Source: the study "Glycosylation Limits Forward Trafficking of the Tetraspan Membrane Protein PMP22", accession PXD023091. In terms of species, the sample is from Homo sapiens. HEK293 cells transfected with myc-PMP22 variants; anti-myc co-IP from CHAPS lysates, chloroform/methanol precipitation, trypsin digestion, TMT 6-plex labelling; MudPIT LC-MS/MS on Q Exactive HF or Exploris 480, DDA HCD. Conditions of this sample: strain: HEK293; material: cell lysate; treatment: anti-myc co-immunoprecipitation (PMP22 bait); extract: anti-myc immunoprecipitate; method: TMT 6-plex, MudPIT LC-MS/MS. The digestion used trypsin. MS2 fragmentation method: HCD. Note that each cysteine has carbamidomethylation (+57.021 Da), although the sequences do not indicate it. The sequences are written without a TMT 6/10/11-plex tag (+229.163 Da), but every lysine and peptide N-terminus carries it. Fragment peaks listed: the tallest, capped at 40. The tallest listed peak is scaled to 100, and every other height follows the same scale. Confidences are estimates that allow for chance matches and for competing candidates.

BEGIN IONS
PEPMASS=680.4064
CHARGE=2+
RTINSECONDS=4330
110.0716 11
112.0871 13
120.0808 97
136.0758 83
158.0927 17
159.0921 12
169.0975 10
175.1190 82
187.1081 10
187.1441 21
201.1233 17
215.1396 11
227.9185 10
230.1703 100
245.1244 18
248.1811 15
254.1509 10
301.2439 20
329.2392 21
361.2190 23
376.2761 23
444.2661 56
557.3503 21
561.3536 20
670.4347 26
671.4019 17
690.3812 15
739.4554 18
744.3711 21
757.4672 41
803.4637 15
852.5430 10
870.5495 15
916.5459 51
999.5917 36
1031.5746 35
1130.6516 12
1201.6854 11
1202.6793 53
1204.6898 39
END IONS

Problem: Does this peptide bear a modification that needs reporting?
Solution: The answer is no.

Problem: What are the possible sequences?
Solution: VDLLSLEVSR
Certainty: 0.99

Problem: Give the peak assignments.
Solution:
m/z 112.0871: Imm-R-NH3
m/z 158.0927: y1-NH3
m/z 169.0975: internal VS-H2O
m/z 175.1190: y1
m/z 187.1081: internal VS
m/z 201.1233: internal LS
m/z 230.1703: cleaved tag
m/z 245.1244: y2-NH3
m/z 301.2439: a1
m/z 329.2392: b1
m/z 361.2190: y3
m/z 444.2661: b2
m/z 557.3503: b3
m/z 670.4347: b4
m/z 671.4019: parent-H2O^2
m/z 690.3812: y6
m/z 739.4554: b5-H2O
m/z 757.4672: b5
m/z 803.4637: y7
m/z 852.5430: b6-H2O
m/z 870.5495: b6
m/z 916.5459: y8
m/z 999.5917: b7
m/z 1031.5746: y9

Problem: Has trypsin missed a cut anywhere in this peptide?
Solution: Zero missed sites.

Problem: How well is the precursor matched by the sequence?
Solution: Calculated m/z 680.4059 implies an error of +0.8 ppm.

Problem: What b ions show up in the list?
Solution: b1, b2, b3, b4, b5, b6 and b7.